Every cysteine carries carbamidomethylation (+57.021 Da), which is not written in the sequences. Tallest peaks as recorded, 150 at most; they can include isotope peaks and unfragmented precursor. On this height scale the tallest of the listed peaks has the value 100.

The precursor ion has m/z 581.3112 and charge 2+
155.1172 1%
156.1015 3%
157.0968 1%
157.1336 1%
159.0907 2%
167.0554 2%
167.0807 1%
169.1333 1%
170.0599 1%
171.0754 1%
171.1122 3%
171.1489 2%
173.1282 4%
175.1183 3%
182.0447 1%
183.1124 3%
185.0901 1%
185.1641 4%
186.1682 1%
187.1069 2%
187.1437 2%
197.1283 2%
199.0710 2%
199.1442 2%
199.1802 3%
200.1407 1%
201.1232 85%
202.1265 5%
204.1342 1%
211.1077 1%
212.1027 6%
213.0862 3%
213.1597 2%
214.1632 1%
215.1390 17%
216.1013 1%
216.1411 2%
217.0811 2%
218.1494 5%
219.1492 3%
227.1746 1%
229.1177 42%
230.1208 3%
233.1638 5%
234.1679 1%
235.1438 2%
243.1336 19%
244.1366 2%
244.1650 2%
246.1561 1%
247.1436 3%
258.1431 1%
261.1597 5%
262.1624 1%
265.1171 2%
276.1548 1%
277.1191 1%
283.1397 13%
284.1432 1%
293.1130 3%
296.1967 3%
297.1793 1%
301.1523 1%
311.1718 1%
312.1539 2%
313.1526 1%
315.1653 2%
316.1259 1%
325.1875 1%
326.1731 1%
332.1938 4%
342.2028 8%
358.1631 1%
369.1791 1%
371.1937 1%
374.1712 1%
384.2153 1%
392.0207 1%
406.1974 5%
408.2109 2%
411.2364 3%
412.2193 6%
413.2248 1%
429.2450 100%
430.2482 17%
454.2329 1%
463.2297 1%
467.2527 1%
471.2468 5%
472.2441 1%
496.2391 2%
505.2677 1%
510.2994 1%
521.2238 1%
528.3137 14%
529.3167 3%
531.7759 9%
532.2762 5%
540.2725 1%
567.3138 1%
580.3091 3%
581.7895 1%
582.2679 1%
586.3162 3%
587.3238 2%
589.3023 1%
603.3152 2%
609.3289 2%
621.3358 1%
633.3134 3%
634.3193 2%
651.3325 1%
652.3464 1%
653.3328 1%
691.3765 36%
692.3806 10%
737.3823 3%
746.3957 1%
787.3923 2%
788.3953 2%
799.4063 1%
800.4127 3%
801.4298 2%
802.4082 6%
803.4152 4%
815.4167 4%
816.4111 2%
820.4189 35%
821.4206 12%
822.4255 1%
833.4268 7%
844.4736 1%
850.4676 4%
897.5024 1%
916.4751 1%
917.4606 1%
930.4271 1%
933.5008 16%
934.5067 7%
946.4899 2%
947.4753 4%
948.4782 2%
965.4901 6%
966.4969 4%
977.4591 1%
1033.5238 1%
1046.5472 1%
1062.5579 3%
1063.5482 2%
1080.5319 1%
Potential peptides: {"DIIEYVPNAK": "99%"}
Formula: C53H84N12O17
Explained intensity: 71%
Bonds covered: 7 of 9
Protein: Flavocytochrome C sulfide dehydrogenase (dhsU, O66598)
Position in protein: 254-263
Measured neutral mass: 1160.608 Da
Specificity: one end was not made by the enzyme
Stretches of unproven order: D1-I2, A9-K10
Fragment assignments: internal VP-CO at 169.1333; internal VP at 197.1283; internal II-CO at 199.1802; y2-H2O+ at 200.1407; a2+ at 201.1232; a2+ isotope at 202.1265; b2-H2O+ at 211.1077; internal PN at 212.1027; internal IE-CO at 215.1390; internal IE-CO isotope at 216.1411; y2+ at 218.1494; internal II at 227.1746; b2+ at 229.1177; b2+ isotope at 230.1208; internal IE at 243.1336; internal IE isotope at 244.1366; internal EY-CO at 265.1171; internal PNA at 283.1397; internal PNA isotope at 284.1432; internal EY at 293.1130; internal VPN at 311.1718; y3-NH3+ at 315.1653; y3+ at 332.1938; b3+ at 342.2028; internal IEY at 406.1974; y4-H2O+ at 411.2364; y4-NH3+ at 412.2193; y4-NH3+ isotope at 413.2248; y4+ at 429.2450; y4+ isotope at 430.2482; y8++ at 467.2527; b4+ at 471.2468; internal IEYV at 505.2677; y5+ at 528.3137; y5+ isotope at 529.3167; y6+ at 691.3765; y6+ isotope at 692.3806; y7-H2O+ at 802.4082; y7-H2O+ isotope at 803.4152; y7+ at 820.4189; y7+ isotope at 821.4206; y7+ 2nd isotope at 822.4255; y8-NH3+ at 916.4751; y8+ at 933.5008; y8+ isotope at 934.5067

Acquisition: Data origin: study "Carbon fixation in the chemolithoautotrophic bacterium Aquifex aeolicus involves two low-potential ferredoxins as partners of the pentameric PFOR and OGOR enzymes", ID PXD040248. The sample was taken from Aquifex aeolicus. Conditions of this sample: strain: VF5; material: cells; medium: SME mineral medium with thiosulfate under H2/CO2; time: late exponential phase; extract: total protein extract (5% SDS), S-Trap digestion. Proteins were proteolysed with trypsin. Setup: Q Exactive, HCD.